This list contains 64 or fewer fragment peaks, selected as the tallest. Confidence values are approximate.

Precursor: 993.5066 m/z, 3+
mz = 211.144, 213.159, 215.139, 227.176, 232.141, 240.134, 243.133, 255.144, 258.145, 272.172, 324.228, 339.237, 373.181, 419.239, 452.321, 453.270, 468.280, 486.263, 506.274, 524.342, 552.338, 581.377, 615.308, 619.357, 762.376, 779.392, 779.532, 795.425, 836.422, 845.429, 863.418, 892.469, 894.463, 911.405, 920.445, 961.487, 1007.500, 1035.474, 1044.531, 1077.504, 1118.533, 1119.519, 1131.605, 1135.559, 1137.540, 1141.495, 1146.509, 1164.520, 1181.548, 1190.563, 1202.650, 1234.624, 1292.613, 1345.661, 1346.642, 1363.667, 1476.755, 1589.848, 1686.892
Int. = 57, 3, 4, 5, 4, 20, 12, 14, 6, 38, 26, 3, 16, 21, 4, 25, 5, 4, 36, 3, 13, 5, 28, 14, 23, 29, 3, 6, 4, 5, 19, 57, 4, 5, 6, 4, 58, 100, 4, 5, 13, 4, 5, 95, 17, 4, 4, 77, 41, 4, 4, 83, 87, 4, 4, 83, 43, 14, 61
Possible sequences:
1. TDRLEFTGDEKPLLEVQDLC[Carbamidomethyl]ISFPR [99%]
Modifications: carbamidomethylation on C20; Backbone bonds with an ion: 21 of 24; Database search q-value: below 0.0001; Precursor neutral mass: 2977.498 Da; Residues whose order the peaks leave open: T1-R3, P24-R25
Annotation: 1035.47 b9; 1135.56 y9; 1292.61 b11; 1363.67 y11; 1234.62 y10; 1164.52 b10; 1686.89 y14; 1007.50 y8; 211.14 PL internal; 892.47 y7; 1476.76 y12; 272.17 y2; 506.27 y4; 779.39 y6; 615.31 b5; 324.23 PLL internal; 453.27 PLLE internal; 762.38 b6; 419.24 y3; 240.13 EK-H2O internal; 863.42 b7; 373.18 b3; 619.36 y5; 1589.85 y13; 255.14 y2-NH3; 552.34 PLLEV internal; 1118.53 y9-NH3; 243.13 LE internal; 795.43 y13 2+; 258.15 EK internal; 920.45 b8; 845.43 b7-H2O; 468.28 EKPL internal; 227.18 LL internal; 1146.51 b10-H2O; 1345.66 y11-H2O; 1346.64 y11-NH3; 486.26 b4; 452.32 KPLL internal; 215.14 LE-CO internal; 339.24 KPL internal

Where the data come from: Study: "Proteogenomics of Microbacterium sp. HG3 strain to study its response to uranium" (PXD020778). Origin (species): Microbacterium sp. Cleavage enzyme: trypsin. Acquisition instrument: Q Exactive HF.